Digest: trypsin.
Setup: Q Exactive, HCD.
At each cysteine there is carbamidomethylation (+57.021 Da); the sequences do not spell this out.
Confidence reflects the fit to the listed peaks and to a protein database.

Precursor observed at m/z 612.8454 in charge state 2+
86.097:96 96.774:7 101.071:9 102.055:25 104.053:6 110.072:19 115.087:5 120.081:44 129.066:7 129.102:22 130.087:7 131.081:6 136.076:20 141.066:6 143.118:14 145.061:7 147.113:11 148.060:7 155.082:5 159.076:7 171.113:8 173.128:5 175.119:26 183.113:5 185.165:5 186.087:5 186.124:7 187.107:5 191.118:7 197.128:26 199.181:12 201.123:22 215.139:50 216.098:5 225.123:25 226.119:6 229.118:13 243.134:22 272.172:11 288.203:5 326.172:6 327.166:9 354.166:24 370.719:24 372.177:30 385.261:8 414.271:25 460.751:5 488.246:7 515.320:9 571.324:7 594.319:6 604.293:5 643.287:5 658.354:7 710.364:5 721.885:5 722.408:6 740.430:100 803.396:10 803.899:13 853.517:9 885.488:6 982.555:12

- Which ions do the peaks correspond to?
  [(147.113, "y1+ +K"), (414.271, "y4+ +PAV"), (515.320, "y5+ +T"), (740.430, "y7+ +PQ"), (370.719, "y7++"), (853.517, "y8+ +I"), (982.555, "y9+ +E"), (243.134, "b2+ +EI"), (372.177, "b3+ +E"), (129.102, "y1-H2O+"), (130.087, "y1-NH3+"), (225.123, "b2-H2O+"), (354.166, "b3-H2O+"), (102.055, "a1+"), (215.139, "a2+"), (143.118, "internal-AV-CO"), (171.113, "internal-AV"), (226.119, "internal-PQ"), (327.166, "internal-PQT"), (86.097, "imm(L/I)"), (101.071, "imm(Q)")]

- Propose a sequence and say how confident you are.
  EIEIPQTPAVK 99%

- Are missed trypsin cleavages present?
  There are none.